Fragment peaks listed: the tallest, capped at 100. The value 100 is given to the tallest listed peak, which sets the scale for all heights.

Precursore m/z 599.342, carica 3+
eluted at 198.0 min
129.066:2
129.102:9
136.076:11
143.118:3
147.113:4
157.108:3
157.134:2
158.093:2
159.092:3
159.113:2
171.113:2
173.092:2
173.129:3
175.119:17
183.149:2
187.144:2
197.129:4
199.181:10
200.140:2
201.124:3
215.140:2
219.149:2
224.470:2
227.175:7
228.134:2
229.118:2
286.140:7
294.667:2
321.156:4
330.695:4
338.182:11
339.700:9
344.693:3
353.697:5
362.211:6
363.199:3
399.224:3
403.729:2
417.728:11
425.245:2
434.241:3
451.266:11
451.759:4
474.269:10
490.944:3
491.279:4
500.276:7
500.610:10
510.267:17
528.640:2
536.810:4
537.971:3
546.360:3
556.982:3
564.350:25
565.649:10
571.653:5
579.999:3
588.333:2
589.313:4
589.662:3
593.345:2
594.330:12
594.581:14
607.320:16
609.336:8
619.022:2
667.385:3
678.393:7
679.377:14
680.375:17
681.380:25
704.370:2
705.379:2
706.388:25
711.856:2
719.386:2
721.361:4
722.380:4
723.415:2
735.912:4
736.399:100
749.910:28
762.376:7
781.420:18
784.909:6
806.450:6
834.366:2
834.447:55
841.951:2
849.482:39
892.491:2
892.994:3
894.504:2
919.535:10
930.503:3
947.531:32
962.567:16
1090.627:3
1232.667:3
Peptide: IRYSSVQLLGDLLYR
Confidence: 99%
Other contenders: nothing close
Modified residues: none; Chemical formula: C82H134N22O23; Calculated monoisotopic mass: 1794.9992 Da; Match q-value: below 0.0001; Protein's organism: Drosophila melanogaster; Precursor neutral mass: 1795.004 Da; Order taken from the database: I1-S5
Peak annotations: [(736.399, "y6"), (834.447, "b7"), (849.482, "y7"), (947.531, "b8"), (564.350, "y4"), (706.388, "b6"), (175.119, "y1"), (607.320, "b5"), (962.567, "y8"), (679.377, "y5"), (338.182, "y2"), (451.266, "y3"), (417.728, "b7^2+"), (136.076, "imm(Y)"), (199.181, "LL-CO internal"), (919.535, "a8"), (474.269, "b8^2+"), (286.140, "LGD internal"), (678.393, "a6"), (227.175, "LL internal"), (806.450, "a7"), (353.697, "b6^2+"), (321.156, "y2-NH3"), (589.313, "b5-H2O"), (536.810, "y9-H2O^2+"), (344.693, "b6-H2O^2+"), (201.124, "DL-CO internal"), (399.224, "LLGD internal"), (434.241, "y3-NH3"), (157.108, "y1-H2O"), (1232.667, "b11"), (143.118, "LG-CO internal"), (1090.627, "y9"), (930.503, "b8-NH3"), (171.113, "LG internal"), (228.134, "VQ internal"), (229.118, "DL internal"), (158.093, "y1-NH3"), (425.245, "y7^2+"), (200.140, "VQ-CO internal")]
Likely interfering peptide: RPLPEELQRLEHLTAVFTSR [z=4] - y3 363.199, y4 510.267, b5 593.345, y5 609.336, y6 680.375, b6 722.380, y7 781.420, y8 894.504

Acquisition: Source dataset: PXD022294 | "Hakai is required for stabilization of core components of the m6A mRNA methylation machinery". Taxonomy: Drosophila melanogaster. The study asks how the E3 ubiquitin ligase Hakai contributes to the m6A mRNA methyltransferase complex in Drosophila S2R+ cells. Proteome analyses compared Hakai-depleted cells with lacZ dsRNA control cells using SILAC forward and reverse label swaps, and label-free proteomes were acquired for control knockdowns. Conditions of this sample: strain: S2R+; material: cells; genotype: control knockdown (lacZ dsRNA). Proteolytic enzyme: trypsin. How were the spectra acquired? On Q Exactive Plus, using HCD.